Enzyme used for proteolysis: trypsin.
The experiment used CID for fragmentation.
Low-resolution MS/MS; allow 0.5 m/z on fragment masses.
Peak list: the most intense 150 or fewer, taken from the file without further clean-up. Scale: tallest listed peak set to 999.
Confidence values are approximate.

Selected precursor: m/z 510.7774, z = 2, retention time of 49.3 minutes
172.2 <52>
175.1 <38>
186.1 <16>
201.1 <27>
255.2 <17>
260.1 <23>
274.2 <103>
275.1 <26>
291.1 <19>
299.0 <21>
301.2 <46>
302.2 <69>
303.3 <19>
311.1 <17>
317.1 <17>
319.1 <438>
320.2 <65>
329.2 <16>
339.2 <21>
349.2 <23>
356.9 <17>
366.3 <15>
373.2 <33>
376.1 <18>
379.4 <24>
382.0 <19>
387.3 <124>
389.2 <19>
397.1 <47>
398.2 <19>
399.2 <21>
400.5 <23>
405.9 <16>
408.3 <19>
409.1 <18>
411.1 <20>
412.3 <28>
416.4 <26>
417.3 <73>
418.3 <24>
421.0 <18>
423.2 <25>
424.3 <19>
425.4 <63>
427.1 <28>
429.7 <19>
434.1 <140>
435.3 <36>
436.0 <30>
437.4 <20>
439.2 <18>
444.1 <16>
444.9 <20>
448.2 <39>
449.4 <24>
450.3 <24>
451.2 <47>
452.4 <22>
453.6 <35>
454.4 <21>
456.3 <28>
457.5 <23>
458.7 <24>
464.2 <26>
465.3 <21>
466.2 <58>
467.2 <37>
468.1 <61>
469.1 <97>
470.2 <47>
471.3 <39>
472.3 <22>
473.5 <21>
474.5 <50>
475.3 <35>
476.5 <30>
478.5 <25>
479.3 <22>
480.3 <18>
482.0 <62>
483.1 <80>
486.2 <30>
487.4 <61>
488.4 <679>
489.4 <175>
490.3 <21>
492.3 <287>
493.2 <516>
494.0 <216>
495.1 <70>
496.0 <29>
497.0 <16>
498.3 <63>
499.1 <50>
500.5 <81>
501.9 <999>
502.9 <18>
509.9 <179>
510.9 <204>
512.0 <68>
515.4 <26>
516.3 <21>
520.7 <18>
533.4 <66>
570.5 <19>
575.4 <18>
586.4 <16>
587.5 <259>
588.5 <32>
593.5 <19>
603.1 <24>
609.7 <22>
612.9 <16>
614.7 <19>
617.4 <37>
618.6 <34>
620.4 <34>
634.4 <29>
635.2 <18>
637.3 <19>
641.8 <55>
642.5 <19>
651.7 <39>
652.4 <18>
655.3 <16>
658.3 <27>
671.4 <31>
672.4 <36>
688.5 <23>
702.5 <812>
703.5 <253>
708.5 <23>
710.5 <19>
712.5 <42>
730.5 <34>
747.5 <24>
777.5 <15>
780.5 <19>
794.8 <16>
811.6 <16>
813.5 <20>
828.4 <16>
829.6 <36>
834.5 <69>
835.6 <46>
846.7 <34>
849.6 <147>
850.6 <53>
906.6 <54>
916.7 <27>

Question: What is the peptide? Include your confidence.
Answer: NGFDVTIVR
Reliability: very strong

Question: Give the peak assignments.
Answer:
b2 172.2
y1 175.1
y2 274.2
b3-H2O 301.2
b3-NH3 302.2
b3 319.1
y3 387.3
b4 434.1
b4 isotope 435.3
y4 488.4
y4 isotope 489.4
precursor-H2O 2+ 501.9
b5 533.4
y5 587.5
y5 isotope 588.5
b6 634.4
y6 702.5
y6 isotope 703.5
b7 747.5
y7 849.6
y7 isotope 850.6
y8 906.6

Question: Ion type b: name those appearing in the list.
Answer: b2, b3, b4, b5, b6 and b7.

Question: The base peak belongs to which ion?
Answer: For m/z 501.9, the assignment is precursor-H2O 2+: the whole peptide after loss of water.

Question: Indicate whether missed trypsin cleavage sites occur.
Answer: Zero missed sites.

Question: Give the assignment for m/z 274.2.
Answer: For m/z 274.2, the assignment is y2: the last 2 residues (VR), charge 1+.